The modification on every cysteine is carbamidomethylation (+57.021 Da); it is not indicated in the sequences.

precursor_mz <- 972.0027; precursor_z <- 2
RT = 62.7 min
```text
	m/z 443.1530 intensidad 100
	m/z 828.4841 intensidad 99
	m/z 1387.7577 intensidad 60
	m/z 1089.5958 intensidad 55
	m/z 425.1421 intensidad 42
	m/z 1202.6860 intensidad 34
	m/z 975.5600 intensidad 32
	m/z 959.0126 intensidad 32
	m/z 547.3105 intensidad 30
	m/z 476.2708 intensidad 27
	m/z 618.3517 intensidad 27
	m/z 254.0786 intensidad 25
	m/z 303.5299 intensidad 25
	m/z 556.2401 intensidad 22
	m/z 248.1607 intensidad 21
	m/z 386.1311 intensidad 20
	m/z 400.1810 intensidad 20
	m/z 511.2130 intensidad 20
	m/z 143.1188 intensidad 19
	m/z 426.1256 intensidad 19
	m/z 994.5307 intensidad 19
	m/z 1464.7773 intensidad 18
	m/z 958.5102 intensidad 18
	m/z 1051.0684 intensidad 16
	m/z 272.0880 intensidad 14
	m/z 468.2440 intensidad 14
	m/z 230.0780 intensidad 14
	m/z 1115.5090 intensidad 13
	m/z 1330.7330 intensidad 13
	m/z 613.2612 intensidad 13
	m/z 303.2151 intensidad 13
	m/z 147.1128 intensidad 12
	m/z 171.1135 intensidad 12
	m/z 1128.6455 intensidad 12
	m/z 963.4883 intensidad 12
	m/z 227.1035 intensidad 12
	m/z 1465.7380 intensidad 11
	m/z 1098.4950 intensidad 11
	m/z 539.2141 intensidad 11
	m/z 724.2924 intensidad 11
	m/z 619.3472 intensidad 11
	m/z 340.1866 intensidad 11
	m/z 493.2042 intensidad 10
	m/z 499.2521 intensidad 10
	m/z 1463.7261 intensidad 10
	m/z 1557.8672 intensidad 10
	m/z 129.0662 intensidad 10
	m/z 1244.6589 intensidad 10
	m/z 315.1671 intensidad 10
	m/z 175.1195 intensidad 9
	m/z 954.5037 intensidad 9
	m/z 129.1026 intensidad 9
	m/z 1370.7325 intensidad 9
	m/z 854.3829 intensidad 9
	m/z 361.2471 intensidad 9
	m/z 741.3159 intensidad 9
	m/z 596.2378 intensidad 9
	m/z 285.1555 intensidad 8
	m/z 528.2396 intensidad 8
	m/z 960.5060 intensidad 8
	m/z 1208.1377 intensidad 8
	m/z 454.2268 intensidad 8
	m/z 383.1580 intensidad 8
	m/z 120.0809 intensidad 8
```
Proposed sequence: (ac)-NDNGLGQLNFPLAADITK
Estimated confidence: very low, 30%
Lower-ranked matches: none found
Measured neutral mass: 1941.991 Da
Marked peaks:
```text
	m/z 443.1530 intensidad 100 <b4>
	m/z 828.4841 intensidad 99 <y8>
	m/z 1387.7577 intensidad 60 <y13>
	m/z 1089.5958 intensidad 55 <y10>
	m/z 425.1421 intensidad 42 <b4-H2O>
	m/z 1202.6860 intensidad 34 <y11>
	m/z 975.5600 intensidad 32 <y9>
	m/z 959.0126 intensidad 32 <none>
	m/z 547.3105 intensidad 30 <y5>
	m/z 476.2708 intensidad 27 <y4>
	m/z 618.3517 intensidad 27 <y6>
	m/z 254.0786 intensidad 25 <b2-H2O>
	m/z 303.5299 intensidad 25 <none>
	m/z 556.2401 intensidad 22 <b5>
	m/z 248.1607 intensidad 21 <y2>
	m/z 386.1311 intensidad 20 <b3>
	m/z 400.1810 intensidad 20 <internal-DNGL>
	m/z 511.2130 intensidad 20 <none>
	m/z 143.1188 intensidad 19 <internal-GL-CO>
	m/z 426.1256 intensidad 19 <b4-NH3>
	m/z 994.5307 intensidad 19 <none>
	m/z 1464.7773 intensidad 18 <none>
	m/z 958.5102 intensidad 18 <none>
	m/z 1051.0684 intensidad 16 <none>
	m/z 272.0880 intensidad 14 <b2>
	m/z 468.2440 intensidad 14 <internal-PLAAD>
	m/z 230.0780 intensidad 14 <internal-DN>
	m/z 1115.5090 intensidad 13 <b10>
	m/z 1330.7330 intensidad 13 <y12>
	m/z 613.2612 intensidad 13 <b6>
	m/z 303.2151 intensidad 13 <none>
	m/z 147.1128 intensidad 12 <y1>
	m/z 171.1135 intensidad 12 <internal-GL>
	m/z 1128.6455 intensidad 12 <none>
	m/z 963.4883 intensidad 12 <precursor-NH3++>
	m/z 227.1035 intensidad 12 <none>
	m/z 1465.7380 intensidad 11 <none>
	m/z 1098.4950 intensidad 11 <b10-NH3>
	m/z 539.2141 intensidad 11 <b5-NH3>
	m/z 724.2924 intensidad 11 <b7-NH3>
	m/z 619.3472 intensidad 11 <none>
	m/z 340.1866 intensidad 11 <none>
	m/z 493.2042 intensidad 10 <none>
	m/z 499.2521 intensidad 10 <none>
	m/z 1463.7261 intensidad 10 <none>
	m/z 1557.8672 intensidad 10 <y15>
	m/z 129.0662 intensidad 10 <a1>
	m/z 1244.6589 intensidad 10 <none>
	m/z 315.1671 intensidad 10 <none>
	m/z 175.1195 intensidad 9 <none>
	m/z 954.5037 intensidad 9 <none>
	m/z 129.1026 intensidad 9 <y1-H2O>
	m/z 1370.7325 intensidad 9 <y13-NH3>
	m/z 854.3829 intensidad 9 <none>
	m/z 361.2471 intensidad 9 <y3>
	m/z 741.3159 intensidad 9 <b7>
	m/z 596.2378 intensidad 9 <b6-NH3>
	m/z 285.1555 intensidad 8 <internal-NGL>
	m/z 528.2396 intensidad 8 <a5>
	m/z 960.5060 intensidad 8 <none>
	m/z 1208.1377 intensidad 8 <none>
	m/z 454.2268 intensidad 8 <none>
	m/z 383.1580 intensidad 8 <none>
	m/z 120.0809 intensidad 8 <Imm-F>
```

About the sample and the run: Organism: Cohnella sp. Conditions of this sample: strain: 56 VKM B-36720; genome: JAZDQE000000000; material: culture supernatant (secretome); extract: in-gel tryptic digest. Enzyme used for proteolysis: trypsin. MS/MS on Q Exactive HF, fragmentation by HCD.